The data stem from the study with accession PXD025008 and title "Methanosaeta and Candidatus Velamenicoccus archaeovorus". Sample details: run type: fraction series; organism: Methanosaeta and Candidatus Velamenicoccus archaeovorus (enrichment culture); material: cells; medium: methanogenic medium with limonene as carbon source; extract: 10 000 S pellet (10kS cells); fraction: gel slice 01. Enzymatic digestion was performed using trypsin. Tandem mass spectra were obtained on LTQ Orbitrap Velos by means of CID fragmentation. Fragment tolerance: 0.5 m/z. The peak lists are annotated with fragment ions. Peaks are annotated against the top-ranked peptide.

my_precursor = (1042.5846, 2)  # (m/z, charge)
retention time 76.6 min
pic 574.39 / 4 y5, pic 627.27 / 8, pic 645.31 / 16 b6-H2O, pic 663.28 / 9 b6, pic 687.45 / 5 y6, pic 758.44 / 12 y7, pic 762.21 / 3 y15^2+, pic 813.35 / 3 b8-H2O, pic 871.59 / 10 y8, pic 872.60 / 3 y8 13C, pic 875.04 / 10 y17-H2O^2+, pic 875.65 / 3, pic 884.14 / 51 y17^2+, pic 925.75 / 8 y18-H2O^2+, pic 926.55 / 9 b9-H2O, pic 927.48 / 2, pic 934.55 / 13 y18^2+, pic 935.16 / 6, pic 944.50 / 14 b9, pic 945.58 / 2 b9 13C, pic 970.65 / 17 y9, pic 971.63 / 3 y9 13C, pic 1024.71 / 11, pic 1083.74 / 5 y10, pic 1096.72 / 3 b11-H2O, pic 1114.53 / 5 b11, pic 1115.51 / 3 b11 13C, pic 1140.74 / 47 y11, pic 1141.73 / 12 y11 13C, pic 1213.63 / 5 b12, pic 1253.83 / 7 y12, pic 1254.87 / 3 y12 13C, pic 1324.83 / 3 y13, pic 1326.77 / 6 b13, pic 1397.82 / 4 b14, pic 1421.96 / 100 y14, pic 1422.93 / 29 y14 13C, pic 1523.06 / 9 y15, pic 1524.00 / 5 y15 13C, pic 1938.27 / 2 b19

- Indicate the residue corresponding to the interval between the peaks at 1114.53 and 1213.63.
  Here the gap is 99.10, a match for valine (V) with its residue mass of 99.07.

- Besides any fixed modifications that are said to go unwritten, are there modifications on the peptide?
  No, nothing to report.

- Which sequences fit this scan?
  TDTPFTPAIGIVIALNEALK
Probability: 99%

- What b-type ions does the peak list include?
  b6, b9, b11, b12, b13, b14 and b19.

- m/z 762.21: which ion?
  The signal at m/z 762.21 corresponds to y15^2+, namely the last 15 residues (TPAIGIVIALNEALK), charge 2+.

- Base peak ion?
  m/z 1421.96 is identified as y14, representing the last 14 residues (PAIGIVIALNEALK), charge 1+.